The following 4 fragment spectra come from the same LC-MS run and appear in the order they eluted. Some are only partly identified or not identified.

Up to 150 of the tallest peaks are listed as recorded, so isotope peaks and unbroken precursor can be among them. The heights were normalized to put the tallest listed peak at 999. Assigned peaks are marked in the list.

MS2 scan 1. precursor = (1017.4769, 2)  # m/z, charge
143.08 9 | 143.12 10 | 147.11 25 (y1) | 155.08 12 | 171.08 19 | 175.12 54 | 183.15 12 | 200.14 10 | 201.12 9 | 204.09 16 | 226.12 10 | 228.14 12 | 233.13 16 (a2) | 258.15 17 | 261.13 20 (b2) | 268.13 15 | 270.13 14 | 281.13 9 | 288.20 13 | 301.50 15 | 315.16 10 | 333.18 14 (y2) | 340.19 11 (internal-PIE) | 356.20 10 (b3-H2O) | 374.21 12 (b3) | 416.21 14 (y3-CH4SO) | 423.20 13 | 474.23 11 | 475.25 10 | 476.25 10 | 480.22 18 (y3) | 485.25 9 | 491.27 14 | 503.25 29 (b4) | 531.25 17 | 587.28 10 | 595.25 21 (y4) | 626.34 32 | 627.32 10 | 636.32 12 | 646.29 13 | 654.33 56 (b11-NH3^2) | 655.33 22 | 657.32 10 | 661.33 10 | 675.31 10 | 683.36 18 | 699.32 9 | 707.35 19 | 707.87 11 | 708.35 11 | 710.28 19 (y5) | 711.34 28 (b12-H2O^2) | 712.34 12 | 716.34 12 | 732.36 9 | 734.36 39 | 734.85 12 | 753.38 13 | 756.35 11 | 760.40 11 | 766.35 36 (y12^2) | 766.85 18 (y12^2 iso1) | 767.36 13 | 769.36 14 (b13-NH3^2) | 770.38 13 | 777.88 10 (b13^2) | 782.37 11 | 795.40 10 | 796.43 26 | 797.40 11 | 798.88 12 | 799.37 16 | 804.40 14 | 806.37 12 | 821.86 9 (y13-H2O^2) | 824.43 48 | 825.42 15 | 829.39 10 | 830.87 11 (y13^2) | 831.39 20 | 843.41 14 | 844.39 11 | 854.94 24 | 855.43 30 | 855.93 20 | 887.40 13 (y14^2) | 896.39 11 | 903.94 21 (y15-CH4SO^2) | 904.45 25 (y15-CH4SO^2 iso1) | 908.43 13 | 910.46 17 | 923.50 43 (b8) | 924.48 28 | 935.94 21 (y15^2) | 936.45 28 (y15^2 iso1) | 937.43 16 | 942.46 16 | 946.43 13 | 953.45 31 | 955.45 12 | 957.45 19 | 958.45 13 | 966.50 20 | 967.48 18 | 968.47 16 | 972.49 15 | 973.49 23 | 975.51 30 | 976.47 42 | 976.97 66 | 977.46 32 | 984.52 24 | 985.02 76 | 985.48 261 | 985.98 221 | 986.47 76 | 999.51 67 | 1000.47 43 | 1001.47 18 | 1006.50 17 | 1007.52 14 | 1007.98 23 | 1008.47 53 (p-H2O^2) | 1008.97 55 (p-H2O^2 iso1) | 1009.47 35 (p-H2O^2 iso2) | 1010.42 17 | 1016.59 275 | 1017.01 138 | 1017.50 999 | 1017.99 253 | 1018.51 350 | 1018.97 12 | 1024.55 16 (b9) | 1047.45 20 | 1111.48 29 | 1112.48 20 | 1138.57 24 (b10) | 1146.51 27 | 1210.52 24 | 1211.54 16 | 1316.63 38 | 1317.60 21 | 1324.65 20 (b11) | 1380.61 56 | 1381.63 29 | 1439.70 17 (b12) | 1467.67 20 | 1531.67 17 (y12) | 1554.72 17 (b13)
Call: YPIEHGIITNWDDM(+15.99)E(+57.02)K (confidence 0.70)

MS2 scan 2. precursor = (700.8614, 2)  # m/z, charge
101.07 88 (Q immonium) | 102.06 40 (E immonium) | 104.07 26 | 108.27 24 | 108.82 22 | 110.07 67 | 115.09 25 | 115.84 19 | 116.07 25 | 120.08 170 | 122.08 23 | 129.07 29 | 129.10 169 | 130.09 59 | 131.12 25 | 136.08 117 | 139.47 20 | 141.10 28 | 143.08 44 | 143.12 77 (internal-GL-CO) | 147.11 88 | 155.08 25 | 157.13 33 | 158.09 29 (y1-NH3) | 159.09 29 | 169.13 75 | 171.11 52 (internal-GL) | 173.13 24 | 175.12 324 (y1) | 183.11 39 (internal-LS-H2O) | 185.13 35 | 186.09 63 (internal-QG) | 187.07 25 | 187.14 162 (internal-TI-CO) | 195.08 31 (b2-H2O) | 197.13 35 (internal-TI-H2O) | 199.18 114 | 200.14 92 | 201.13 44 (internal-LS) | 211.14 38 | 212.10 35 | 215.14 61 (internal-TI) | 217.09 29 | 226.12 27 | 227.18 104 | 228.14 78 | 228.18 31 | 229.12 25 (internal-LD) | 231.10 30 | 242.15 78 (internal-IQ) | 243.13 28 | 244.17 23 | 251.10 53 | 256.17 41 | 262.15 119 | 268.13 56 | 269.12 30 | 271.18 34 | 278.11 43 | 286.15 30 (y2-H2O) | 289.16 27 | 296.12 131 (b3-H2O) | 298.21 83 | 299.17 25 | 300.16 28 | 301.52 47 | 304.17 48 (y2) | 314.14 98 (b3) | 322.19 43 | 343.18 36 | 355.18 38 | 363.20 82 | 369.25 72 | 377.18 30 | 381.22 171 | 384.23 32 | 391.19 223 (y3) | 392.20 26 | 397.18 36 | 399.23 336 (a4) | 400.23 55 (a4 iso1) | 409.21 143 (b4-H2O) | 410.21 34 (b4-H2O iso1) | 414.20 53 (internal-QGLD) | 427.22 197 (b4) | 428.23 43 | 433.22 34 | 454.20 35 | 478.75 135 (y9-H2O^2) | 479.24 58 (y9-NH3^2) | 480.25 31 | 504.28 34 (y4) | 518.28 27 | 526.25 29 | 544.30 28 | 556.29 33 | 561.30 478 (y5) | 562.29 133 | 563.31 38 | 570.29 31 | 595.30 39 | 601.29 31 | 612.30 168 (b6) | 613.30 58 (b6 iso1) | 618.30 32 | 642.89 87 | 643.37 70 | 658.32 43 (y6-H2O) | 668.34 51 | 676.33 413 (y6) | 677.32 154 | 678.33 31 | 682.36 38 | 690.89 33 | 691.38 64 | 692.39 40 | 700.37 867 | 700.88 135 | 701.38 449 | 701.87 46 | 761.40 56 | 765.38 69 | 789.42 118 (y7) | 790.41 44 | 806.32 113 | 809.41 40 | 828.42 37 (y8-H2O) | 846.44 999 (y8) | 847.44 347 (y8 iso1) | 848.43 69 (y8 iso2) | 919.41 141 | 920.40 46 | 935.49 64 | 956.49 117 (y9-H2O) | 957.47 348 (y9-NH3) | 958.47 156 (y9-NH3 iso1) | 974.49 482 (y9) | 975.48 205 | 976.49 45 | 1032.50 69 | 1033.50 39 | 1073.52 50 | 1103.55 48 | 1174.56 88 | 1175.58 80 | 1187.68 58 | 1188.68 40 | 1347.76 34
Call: E(-18.01)TTIQGLDGLSER (confidence 0.45); ET(-18.01)TIQGLDGLSER (confidence 0.40)
The site of the modification is ambiguous.
Source protein: Fructose-bisphosphate aldolase B (ALDOB, P05062)

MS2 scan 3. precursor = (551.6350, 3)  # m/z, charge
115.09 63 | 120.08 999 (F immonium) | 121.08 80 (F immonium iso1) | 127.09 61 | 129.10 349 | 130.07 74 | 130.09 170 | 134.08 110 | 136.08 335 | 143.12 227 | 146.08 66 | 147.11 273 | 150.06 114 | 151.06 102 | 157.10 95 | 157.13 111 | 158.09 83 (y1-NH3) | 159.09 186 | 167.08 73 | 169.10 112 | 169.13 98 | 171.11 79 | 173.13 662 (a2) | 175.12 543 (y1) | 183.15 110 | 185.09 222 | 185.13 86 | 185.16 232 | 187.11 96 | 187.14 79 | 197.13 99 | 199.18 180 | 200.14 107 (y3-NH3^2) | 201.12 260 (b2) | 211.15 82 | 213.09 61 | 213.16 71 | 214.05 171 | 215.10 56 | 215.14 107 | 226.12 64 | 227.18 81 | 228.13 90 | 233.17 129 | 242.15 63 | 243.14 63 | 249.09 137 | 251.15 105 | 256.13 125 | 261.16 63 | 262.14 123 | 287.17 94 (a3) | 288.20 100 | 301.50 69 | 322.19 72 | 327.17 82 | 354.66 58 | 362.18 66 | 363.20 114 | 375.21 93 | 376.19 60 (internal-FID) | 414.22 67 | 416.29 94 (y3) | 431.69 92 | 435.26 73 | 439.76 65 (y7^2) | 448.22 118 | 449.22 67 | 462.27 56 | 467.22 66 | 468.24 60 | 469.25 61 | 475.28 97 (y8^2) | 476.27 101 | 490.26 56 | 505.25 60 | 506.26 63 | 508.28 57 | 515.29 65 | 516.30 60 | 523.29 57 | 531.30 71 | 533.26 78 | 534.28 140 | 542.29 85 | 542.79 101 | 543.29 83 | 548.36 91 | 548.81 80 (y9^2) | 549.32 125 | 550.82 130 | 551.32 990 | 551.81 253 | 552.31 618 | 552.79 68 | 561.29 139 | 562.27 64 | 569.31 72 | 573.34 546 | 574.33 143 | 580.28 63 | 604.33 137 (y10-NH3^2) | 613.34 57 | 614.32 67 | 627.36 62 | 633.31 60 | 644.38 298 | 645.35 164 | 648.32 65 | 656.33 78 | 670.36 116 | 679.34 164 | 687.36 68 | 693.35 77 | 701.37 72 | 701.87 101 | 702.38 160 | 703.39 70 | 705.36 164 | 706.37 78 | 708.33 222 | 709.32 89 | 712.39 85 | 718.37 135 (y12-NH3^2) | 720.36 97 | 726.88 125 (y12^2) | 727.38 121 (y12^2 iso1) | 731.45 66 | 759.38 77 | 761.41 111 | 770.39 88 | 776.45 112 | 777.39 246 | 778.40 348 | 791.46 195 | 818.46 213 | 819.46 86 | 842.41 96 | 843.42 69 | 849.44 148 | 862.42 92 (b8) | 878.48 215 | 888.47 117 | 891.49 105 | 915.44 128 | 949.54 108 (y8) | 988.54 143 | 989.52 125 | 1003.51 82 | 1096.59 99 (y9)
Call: SLNNQFASFIDK(+14.02)VR (confidence 0.25)

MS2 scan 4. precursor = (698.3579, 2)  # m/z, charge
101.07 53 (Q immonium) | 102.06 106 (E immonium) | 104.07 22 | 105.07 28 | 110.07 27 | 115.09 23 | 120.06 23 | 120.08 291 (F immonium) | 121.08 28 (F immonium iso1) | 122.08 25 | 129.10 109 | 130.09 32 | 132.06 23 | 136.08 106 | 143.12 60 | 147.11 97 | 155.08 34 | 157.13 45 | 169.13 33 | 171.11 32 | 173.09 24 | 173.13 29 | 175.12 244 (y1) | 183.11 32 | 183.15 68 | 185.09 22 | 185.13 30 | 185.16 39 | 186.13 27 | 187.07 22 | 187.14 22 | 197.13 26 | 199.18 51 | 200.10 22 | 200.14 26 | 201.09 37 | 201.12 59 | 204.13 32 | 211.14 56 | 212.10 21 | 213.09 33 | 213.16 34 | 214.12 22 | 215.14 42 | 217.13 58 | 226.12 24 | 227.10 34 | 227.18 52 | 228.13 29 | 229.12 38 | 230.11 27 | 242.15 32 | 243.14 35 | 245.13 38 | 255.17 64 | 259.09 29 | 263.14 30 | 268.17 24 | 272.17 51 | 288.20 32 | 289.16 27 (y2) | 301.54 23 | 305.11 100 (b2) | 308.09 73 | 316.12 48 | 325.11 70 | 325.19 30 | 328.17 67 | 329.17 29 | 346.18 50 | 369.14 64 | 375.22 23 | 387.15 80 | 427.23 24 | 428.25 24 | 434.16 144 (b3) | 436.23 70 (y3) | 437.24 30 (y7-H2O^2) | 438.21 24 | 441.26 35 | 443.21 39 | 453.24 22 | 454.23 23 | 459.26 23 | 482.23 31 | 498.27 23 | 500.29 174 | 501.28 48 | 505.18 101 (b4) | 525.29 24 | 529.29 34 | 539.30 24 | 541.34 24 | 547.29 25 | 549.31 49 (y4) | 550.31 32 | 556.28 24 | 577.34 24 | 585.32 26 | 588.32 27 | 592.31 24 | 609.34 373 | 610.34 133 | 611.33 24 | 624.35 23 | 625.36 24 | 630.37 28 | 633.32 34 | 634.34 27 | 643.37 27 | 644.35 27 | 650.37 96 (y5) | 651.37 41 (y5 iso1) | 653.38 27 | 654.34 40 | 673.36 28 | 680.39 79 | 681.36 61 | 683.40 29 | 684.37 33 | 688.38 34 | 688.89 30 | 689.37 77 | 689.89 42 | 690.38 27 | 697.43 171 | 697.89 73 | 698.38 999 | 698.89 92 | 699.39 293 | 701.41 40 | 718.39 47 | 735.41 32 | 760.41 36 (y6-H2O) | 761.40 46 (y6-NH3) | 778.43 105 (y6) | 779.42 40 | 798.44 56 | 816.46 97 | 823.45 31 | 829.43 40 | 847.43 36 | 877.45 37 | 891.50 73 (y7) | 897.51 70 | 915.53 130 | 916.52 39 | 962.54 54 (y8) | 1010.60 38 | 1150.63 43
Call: (+27.99)-FEEALQTIFNR (confidence 0.90)
Theoretical neutral mass: 1394.6830 Da | Mass error: +13.0 ppm | Bonds covered: 9 of 10 | Source protein: Unconventional myosin-Id (MYO1D, O94832)

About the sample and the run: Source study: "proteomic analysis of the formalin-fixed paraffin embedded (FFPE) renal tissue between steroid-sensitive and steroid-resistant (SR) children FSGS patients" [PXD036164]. The sample analysed here came from Homo sapiens. Recorded for this sample: material: kidney biopsy, formalin-fixed paraffin-embedded; clinical group: focal segmental glomerulosclerosis (children). Proteins were subjected to digestion with trypsin. How were the spectra acquired? On Q Exactive HF, using HCD.